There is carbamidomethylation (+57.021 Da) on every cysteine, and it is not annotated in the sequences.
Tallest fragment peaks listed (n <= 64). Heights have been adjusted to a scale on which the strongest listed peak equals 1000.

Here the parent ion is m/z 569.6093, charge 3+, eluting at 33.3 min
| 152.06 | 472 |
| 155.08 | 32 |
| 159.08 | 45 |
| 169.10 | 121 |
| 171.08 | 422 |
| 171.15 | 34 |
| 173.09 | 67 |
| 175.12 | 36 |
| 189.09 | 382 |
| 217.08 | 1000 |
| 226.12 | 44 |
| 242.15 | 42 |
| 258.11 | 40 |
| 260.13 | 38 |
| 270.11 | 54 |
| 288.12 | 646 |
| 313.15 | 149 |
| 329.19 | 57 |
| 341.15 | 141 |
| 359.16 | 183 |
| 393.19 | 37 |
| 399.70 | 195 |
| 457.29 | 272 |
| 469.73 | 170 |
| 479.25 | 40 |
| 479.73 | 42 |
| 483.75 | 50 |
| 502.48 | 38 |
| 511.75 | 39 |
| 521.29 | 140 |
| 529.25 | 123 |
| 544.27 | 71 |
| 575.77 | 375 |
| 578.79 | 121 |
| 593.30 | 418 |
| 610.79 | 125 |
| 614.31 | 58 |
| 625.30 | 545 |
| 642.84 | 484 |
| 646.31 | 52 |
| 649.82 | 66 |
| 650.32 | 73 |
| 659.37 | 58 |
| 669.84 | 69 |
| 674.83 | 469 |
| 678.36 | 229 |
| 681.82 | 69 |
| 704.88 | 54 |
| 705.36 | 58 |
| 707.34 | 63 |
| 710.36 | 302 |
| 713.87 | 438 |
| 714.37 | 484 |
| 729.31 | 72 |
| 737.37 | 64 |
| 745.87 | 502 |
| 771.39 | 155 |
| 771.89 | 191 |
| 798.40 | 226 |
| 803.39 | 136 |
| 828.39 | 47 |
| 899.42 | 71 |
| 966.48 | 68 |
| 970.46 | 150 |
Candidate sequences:
1. TDAAVVENDRDM(ox)RAK (prob. 0.99)
PTMs: oxidation on M12
Theoretical neutral mass: 1705.8053 Da
Explained intensity: 67%
Cleavages seen: 7 of 14
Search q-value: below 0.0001
Species: Ruegeria pomeroyi
Precursor neutral mass: 1705.806 Da
Stretches of unproven order: E7-D11, M12-K15
Labelled peaks: 521.29 = y4, 575.77 = y9^2, 625.30 = y10^2, 674.83 = y11^2, 710.36 = y12^2, 745.87 = y13^2, 803.39 = y14^2, 217.08 = b2, 288.12 = b3, 359.16 = b4, 457.29 = y4-64, 593.30 = y10-64^2, 642.84 = y11-64^2, 678.36 = y12-64^2, 713.87 = y13-64^2, 771.39 = y14-64^2, 270.11 = b3-18, 341.15 = b4-18, 189.09 = a2, 260.13 = a3, 242.15 = internal AAV, 258.11 = internal DAA, 714.37 = y13-64^2+i, 771.89 = y14-64^2+i

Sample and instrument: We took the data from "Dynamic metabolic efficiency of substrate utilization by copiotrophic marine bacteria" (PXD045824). The study covers Alteromonas macleodii and Ruegeria pomeroyi DSS-3. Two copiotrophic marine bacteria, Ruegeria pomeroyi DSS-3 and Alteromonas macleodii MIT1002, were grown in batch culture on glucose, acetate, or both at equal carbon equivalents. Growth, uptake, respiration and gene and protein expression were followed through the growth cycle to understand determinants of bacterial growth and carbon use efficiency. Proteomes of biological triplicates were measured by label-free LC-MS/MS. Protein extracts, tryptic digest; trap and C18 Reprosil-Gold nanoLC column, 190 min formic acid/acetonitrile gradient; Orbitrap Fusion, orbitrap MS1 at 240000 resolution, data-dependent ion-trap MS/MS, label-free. Conditions of this sample: strain: DSS-3; material: cells; medium: glucose + acetate. Proteolytic enzyme: trypsin. Acquisition was done on Orbitrap Fusion.